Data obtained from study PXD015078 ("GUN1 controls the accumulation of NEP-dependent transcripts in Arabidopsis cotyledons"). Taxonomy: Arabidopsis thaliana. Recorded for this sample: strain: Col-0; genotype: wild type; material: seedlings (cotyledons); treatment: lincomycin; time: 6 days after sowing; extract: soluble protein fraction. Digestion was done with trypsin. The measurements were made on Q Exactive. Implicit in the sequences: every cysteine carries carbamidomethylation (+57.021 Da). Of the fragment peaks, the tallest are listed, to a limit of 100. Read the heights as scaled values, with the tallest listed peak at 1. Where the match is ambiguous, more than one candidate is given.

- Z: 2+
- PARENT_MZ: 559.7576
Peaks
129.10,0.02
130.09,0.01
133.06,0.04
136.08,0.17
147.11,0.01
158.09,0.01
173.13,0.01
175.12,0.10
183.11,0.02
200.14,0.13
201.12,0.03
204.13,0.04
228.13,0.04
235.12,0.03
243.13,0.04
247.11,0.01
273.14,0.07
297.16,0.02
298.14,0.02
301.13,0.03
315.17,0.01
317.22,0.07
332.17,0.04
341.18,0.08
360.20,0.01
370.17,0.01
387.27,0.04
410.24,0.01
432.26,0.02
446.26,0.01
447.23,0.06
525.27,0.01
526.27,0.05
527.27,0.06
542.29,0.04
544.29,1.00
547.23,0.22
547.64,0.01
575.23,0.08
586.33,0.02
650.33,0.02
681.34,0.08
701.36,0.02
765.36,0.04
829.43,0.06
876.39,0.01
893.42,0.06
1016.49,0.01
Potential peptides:
1. (pyro)-QYYHPSNAR (prob. 0.99)
Matched intensity: 70% | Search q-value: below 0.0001 | Order taken from the database: Q1-Y3, N7-A8
Interpreted peaks: 136.08 = immonium Y, 158.09 = y1-NH3, 175.12 = y1, 235.12 = internal HP, 247.11 = a2, 273.14 = internal YH-CO, 301.13 = internal YH, 332.17 = y6-H2O++, 341.18 = y6++, 360.20 = y3, 370.17 = internal PSNA, 447.23 = y4, 526.27 = y5-H2O, 527.27 = y5-NH3, 544.29 = y5, 547.23 = a4, 575.23 = b4, 681.34 = y6